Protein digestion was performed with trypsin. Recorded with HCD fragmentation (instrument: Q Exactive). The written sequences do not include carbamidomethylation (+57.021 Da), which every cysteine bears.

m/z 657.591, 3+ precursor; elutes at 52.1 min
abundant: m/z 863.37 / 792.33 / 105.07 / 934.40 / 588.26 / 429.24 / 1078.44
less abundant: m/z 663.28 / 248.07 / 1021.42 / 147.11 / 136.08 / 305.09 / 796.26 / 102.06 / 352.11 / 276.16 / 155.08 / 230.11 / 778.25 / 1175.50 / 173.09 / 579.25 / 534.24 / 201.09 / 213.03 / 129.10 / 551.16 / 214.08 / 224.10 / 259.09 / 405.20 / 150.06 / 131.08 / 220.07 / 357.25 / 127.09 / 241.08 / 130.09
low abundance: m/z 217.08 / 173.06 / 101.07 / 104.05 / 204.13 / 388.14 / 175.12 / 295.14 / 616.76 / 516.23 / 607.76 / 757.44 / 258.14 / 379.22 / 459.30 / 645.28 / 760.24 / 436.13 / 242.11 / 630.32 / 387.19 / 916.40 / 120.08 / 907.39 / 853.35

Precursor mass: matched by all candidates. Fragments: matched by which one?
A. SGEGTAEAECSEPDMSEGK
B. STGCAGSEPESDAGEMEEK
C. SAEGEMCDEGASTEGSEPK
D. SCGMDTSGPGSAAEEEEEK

Answer: D
Matching the b and y ions to the spectrum gives 2 for A, 3 for B, 1 for C and 18 for D.

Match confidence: near certain, 99%
Interpreted peaks:
102.06,Imm-E
104.05,Imm-M
127.09,int(GP-CO)
129.10,y1-H2O
130.09,y1-NH3
147.11,y1
155.08,int(GP)
173.09,int(AE-CO)
201.09,int(AE)
217.08,int(DT)
220.07,a2
224.10,int(SGP-H2O)
230.11,int(SAA)
241.08,int(EE-H2O)
242.11,int(SGP)
248.07,b2
258.14,y2-H2O
259.09,int(EE)
276.16,y2
305.09,b3
387.19,y3-H2O
388.14,int(EEE)
405.20,y3
436.13,b4
516.23,y4-H2O
534.24,y4
551.16,b5
579.25,y11-H2O++
588.26,y11++
607.76,y12-H2O++
616.76,y12++
645.28,y5-H2O
663.28,y5
778.25,b8-H2O
792.33,y6
796.26,b8
853.35,y17-H2O++
863.37,y7
916.40,y8-H2O
934.40,y8
1021.42,y9
1078.44,y10
1175.50,y11